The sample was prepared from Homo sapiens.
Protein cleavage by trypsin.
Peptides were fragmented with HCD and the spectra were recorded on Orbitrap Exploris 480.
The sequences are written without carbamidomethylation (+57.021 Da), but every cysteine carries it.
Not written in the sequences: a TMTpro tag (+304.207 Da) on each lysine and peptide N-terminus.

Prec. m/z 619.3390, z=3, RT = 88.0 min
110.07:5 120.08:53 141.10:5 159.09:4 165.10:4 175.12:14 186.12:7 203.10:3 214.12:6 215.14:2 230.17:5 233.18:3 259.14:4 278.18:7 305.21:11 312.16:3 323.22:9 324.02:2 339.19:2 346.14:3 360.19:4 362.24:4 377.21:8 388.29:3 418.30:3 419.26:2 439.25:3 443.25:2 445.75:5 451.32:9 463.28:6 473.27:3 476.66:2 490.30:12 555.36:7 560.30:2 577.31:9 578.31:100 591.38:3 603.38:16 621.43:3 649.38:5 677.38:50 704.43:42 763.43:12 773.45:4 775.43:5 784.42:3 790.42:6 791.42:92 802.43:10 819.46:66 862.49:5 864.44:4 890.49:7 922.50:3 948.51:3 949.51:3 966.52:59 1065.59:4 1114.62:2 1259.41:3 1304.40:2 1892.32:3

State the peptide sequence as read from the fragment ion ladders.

Converting the precursor at m/z 619.3390 (3+) to neutral mass gives 1854.995 Da.

Here is the y series, read from the C-terminus and starting from water plus a proton (19.018):
y1 175.12: +156.10 = R
y3 377.21: +202.09 = perhaps A + M, or T + T (order unknown)
y4 490.30: +113.09 = L/I
y5 603.38: +113.08 = L/I
y6 704.43: +101.05 = T
y7 819.46: +115.03 = a gap consistent with D
y8 966.52: +147.06 = F
y9 1065.59: +99.07 = V
From the final y ion to the whole peptide (MH+): 790.41 = an unassigned stretch

b series, N-terminal residue first, counted from a proton (1.007):
b1 362.24: +361.23 = G with the terminal +304.21
b2 463.28: +101.04 = T
b3 578.31: +115.03 = D
b4 677.38: +99.07 = V
b5 791.42: +114.04 = N
b6 890.49: +99.07 = V

Partial sequence: GTDVNVF[115.03 Da]TLL[202.09 Da]R. Read L as L or I.

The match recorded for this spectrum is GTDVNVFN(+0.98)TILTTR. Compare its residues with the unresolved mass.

Gap 115.03 -> N(+0.98) (115.027)
Gap 202.09 -> TT (202.095)
The whole peptide comes to 1855.001 Da, against 1854.995 measured.

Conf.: near certain
Interpreted peaks:
175.12	y1
377.21	y3
490.30	y4
603.38	y5
704.43	y6
819.46	y7
966.52	y8
1065.59	y9
362.24	b1
463.28	b2
578.31	b3
677.38	b4
791.42	b5
890.49	b6
259.14	y2-NH3
360.19	y3-NH3
473.27	y4-NH3
802.43	y7-NH3
948.51	y8-H2O
949.51	y8-NH3
560.30	b3-H2O
649.38	a4
763.43	a5
862.49	a6
186.12	internal VN-CO
203.10	internal TT
214.12	internal VN
215.14	internal TI
443.25	internal N(+0.98)TIL
120.08	Imm-F
305.21	intact tag